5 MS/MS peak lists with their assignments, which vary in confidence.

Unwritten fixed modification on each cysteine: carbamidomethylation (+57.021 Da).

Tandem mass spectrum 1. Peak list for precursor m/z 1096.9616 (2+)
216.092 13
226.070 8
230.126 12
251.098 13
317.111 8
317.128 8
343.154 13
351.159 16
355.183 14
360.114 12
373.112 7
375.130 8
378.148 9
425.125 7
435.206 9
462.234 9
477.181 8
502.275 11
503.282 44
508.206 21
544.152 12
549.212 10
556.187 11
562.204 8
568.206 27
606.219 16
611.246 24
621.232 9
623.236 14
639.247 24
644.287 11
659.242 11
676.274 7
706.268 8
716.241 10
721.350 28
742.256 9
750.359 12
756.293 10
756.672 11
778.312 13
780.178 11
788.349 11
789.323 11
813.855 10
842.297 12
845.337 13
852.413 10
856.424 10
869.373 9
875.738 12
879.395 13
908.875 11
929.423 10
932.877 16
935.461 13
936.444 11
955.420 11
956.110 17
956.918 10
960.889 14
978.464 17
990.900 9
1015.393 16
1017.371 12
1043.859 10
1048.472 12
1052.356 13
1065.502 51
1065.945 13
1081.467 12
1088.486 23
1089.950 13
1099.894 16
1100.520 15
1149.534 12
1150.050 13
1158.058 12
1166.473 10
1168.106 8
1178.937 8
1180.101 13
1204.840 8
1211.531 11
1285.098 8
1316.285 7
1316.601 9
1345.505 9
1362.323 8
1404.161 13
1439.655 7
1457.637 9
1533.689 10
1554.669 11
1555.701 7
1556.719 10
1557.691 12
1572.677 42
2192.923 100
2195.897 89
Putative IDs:
#1 YTMGDAPDYDQSQW[+31.9898]LNEK, 40%
Observed mass: 2191.909 Da
Peak labels:
503.28  y4
721.35  y5
936.44  y7
1554.67  y12
568.21  b5
639.25  b6
378.15  b3-H2O
621.23  b6-H2O
611.25  a6

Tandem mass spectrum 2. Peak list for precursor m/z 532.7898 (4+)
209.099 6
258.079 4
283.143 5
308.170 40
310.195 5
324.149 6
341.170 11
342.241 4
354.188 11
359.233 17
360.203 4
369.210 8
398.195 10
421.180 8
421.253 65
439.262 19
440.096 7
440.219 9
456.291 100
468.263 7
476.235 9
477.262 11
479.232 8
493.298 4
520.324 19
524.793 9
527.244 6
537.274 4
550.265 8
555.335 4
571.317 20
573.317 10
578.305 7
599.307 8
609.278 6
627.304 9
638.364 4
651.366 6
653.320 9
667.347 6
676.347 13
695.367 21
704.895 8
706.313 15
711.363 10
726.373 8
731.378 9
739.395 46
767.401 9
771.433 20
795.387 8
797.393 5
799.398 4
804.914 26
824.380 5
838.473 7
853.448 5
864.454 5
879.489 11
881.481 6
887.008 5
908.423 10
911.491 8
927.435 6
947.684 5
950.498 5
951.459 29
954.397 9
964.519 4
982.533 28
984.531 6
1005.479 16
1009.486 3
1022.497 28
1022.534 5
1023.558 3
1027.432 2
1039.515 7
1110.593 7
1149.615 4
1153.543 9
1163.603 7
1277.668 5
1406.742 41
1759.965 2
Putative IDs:
#1 AHVIVMAAT[-18.0106]NRPNSIDPALR, 80%
Observed mass: 2127.130 Da
Peak labels:
456.29  y4
571.32  y5
771.43  y7
982.53  y9
1406.74  y13
739.40  y14++
804.91  y15++
308.17  b3
421.25  b4
520.32  b5
651.37  b6
439.26  y4-NH3
964.52  y9-H2O
695.37  y13-NH3++
354.19  internal T[-18.0106]NR
527.24  internal PNSID

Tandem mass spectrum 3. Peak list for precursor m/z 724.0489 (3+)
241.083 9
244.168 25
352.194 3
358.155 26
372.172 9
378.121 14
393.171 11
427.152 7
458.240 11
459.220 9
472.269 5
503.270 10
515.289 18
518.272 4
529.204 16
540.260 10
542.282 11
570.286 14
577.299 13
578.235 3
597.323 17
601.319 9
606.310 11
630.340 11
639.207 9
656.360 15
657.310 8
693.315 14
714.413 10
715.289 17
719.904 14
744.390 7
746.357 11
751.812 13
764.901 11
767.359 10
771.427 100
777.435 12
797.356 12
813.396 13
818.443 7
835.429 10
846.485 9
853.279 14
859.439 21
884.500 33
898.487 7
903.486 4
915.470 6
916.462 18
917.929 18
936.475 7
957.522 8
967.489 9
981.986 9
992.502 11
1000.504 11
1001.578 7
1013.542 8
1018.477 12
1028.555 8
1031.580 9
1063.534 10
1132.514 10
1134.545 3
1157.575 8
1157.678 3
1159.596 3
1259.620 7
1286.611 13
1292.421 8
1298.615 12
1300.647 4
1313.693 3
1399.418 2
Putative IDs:
#1 RPFTQN[+0.9840]LGLEELGIELDPK, 65%
Observed mass: 2169.125 Da
Peak labels:
244.17  y2
472.27  y4
601.32  y5
714.41  y6
771.43  y7
884.50  y8
1013.54  y9
630.34  b5
915.47  b8
458.24  b8++
1028.56  b9
1157.58  b10
570.29  b10-H2O++

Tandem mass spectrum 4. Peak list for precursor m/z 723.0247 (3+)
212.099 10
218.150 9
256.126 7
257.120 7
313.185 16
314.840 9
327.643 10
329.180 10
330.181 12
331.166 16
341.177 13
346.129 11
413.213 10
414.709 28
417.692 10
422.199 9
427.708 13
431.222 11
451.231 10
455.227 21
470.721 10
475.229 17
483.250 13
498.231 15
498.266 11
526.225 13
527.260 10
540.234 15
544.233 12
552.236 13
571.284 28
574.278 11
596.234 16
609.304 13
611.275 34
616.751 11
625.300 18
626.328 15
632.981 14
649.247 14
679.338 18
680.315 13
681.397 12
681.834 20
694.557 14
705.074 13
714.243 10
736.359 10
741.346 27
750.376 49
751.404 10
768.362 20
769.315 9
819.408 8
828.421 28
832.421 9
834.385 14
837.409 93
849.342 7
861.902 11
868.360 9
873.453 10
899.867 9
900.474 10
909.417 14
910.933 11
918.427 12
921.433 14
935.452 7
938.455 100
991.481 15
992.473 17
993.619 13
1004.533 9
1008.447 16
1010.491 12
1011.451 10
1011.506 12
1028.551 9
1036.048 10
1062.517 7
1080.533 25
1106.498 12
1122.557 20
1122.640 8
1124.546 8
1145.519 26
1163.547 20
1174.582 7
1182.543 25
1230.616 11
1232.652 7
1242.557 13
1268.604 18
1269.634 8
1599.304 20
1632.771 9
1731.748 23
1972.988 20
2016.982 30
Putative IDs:
#1 TVQTAAANAASTAATSAAQN[+0.9840]AFK, 65%
#2 TVQTAAANAASTAATSAAQ[+0.9840]NAFK, 20%
The site of the modification is ambiguous.
Taxon: Mus musculus
Observed mass: 2166.052 Da
Peak labels (first sequence):
679.34  y6
750.38  y7
837.41  y8
938.46  y9
1080.53  y11
1268.60  y13
329.18  b3
828.42  b9
921.43  y9-NH3
991.48  y10-H2O
992.47  y10-NH3
1062.52  y11-H2O
910.93  y20-H2O++
483.25  b5-H2O

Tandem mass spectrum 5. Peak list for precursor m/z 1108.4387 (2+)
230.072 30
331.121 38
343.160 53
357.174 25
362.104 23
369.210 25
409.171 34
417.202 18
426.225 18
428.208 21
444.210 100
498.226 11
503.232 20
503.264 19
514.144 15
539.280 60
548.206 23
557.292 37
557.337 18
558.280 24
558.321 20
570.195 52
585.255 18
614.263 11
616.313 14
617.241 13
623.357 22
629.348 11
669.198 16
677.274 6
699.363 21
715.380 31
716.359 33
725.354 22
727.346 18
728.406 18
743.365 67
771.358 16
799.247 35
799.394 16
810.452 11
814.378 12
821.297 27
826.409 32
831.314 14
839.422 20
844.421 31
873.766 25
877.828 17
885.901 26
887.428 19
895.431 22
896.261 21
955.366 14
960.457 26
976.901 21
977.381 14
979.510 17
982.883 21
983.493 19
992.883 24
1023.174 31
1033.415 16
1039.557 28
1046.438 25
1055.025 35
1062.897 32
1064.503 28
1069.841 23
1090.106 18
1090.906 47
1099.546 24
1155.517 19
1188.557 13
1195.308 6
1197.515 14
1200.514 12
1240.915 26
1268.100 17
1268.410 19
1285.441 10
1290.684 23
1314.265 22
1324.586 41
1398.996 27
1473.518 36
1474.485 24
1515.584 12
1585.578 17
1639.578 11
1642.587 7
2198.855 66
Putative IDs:
#1 DNLTLWTSDQQDDDGGEGNN + a sodium ion in place of a proton (+21.982 Da) (site open), 40%
Observed mass: 2214.863 Da
Peak labels:
1285.44  y12
1473.52  y14
343.16  b3
444.21  b4
557.29  b5
743.37  b6
844.42  b7
1324.59  b11
1268.41  y12-NH3
539.28  b5-H2O
725.35  b6-H2O
826.41  b7-H2O
715.38  a6

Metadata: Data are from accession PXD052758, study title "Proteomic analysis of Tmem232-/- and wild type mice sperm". The sample derives from Mus musculus. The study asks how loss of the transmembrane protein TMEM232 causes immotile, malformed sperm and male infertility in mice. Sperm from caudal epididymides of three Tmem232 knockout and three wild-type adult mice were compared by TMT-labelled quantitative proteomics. Proteins were proteolysed with trypsin. Instrument of acquisition: timsTOF Pro. Note that fragments of known charge are reported as if singly charged.